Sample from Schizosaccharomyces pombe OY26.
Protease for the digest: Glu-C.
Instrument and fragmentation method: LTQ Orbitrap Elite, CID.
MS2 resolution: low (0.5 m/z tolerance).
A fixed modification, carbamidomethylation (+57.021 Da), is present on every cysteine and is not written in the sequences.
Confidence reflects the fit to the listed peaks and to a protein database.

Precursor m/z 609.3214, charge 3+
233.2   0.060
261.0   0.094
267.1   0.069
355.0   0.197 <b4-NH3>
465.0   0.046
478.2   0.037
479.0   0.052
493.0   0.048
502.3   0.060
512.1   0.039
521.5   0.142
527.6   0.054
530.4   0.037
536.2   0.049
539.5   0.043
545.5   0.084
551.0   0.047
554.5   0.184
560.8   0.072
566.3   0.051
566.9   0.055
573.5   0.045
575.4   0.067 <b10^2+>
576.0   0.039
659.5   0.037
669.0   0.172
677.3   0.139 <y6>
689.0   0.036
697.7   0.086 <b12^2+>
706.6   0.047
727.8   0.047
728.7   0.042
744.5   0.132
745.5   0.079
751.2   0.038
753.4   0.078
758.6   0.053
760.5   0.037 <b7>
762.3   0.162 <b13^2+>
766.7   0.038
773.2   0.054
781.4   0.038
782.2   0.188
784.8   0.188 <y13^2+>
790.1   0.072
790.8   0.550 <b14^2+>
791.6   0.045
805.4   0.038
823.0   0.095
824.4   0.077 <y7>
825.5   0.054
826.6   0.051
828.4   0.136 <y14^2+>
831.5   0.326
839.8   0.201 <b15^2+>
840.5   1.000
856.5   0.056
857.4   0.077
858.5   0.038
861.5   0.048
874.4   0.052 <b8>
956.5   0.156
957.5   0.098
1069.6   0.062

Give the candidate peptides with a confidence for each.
{"NGSIKLFNKFPFEGVE": "99%"}

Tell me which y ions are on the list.
y6, y7, y13 and y14.

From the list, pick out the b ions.
b7, b8, b10, b12, b13, b14 and b15.

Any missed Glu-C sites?
Number missed: 1, directly after E13.

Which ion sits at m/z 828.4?
The peak at m/z 828.4 is the ion y14^2+, which here means the last 14 residues (SIKLFNKFPFEGVE), charge 2+.